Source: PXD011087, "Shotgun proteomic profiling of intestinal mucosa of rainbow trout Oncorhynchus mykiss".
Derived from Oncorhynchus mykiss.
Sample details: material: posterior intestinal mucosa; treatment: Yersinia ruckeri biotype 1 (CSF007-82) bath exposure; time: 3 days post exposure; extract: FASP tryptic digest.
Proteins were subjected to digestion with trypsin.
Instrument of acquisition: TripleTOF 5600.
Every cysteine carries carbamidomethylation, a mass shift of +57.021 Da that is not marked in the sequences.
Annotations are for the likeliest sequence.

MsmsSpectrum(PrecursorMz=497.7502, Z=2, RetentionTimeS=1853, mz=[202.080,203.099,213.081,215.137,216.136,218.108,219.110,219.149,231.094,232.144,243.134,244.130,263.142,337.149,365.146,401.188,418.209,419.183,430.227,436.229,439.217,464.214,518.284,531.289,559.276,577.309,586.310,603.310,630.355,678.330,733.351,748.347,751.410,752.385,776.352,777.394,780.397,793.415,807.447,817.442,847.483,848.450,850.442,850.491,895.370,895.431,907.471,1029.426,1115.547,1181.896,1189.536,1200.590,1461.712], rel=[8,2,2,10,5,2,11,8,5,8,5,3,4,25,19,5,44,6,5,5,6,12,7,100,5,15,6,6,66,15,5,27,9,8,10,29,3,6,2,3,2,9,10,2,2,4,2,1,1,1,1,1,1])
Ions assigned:
- y2 +GR, 232.144
- y4 +GE, 418.209
- y5 +I, 531.289
- y6 +V, 630.355
- y7 +Y, 793.415
- y8 +G, 850.442
- y9 +G, 907.471
- b3 +SGG, 202.080
- b4 +Y, 365.146
- b5 +V, 464.214
- b6 +I, 577.309
- a4, 337.149
- internal YV, 263.142
Candidates:
1. SGGYVIGEGR, probability 0.99
Modifications: none
Chemical formula: C42H67N13O15
Calculated mass: 993.4880 Da
Intensity explained: 57%
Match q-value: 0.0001
Neutral mass: 993.486 Da
Order not shown by the fragments: G7-E8, G9-R10